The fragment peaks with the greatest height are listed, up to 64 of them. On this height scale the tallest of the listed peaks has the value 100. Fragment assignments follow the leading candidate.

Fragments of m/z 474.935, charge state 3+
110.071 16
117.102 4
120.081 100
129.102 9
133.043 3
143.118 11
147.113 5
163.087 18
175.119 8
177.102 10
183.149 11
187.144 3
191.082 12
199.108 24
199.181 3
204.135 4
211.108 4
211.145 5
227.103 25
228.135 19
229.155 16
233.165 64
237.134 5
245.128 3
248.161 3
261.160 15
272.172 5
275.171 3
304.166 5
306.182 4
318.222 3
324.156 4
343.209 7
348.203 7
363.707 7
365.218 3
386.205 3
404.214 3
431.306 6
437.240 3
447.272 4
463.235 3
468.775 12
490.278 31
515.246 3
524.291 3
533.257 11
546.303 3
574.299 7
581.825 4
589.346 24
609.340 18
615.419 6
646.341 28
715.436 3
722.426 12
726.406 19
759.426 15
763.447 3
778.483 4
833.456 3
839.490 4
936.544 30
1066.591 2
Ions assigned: 110.071 [imm. H], 120.081 [imm. F], 175.119 [y1+], 183.149 [int. PL-CO], 199.108 [int. PE-CO], 211.145 [int. PL], 227.103 [int. PE], 233.165 [a2+], 237.134 [int. HV], 245.128 [int. FP], 261.160 [b2+], 272.172 [y2+], 324.156 [int. PEP], 343.209 [y3+], 348.203 [int. PLH], 363.707 [y6++], 437.240 [y11+++], 447.272 [int. PLHV], 468.775 [y8++], 490.278 [y4+], 524.291 [y9-H2O++], 574.299 [int. PEPLH], 581.825 [y10++], 589.346 [y5+], 726.406 [y6+], 839.490 [y7+], 936.544 [y8+]
Match: LFPEPLHVFAPR - almost certain
Modifications: none; Chemical formula: C70H103N17O15; Backbone bonds with an ion: 10 of 11; Protein's organism: Homo sapiens

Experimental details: The sample was sourced from Homo sapiens. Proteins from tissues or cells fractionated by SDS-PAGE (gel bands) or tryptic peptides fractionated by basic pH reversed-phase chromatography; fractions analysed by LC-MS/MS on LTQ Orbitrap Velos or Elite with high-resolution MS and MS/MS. Sample conditions: clinical group: histologically normal; time: adult; material: CD4+ T cells; extract: basic reversed-phase peptide fractionation; method: basic reversed-phase fractionation, LTQ Orbitrap Velos; fraction: 03. Peptides were fragmented with HCD.